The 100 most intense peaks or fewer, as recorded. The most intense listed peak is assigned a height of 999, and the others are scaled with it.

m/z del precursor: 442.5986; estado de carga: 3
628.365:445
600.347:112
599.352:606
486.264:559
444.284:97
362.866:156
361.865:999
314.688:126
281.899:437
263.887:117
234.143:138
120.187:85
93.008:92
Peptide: RTVEIVPSPISK
Confidence: 90%
Runners-up: none close
Modifications: none
Molecular formula: C59H104N16O18
Theoretical neutral mass: 1324.7715 Da
Share of listed intensity explained: 50%
Backbone bonds with an ion: 5 of 11
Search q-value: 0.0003
Protein match: Ubiquitin carboxyl-terminal hydrolase 3 (UBP3, Q01477)
Protein positions: 688-699
Species: Saccharomyces cerevisiae
Measured neutral mass: 1324.774 Da
Stretches of unproven order: R1-E4, P7-S8, P9-I10, S11-K12
Peak annotations: 234.14: y2, 314.69: y6²⁺, 444.28: y4, 486.26: b4, 599.35: b5, 628.37: y6

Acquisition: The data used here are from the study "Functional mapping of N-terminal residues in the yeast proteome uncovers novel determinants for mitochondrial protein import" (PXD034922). Organism of origin: Saccharomyces cerevisiae. Experimental condition: strain: BY4741; material: cells; genotype: MAK3-protein A tagged; treatment: bait Mak3p (NatC); extract: IgG affinity purification of translating ribosomes (sel-TRAP). Peptides were generated by digestion with trypsin. Precursors were fragmented using HCD; instrument: Q Exactive.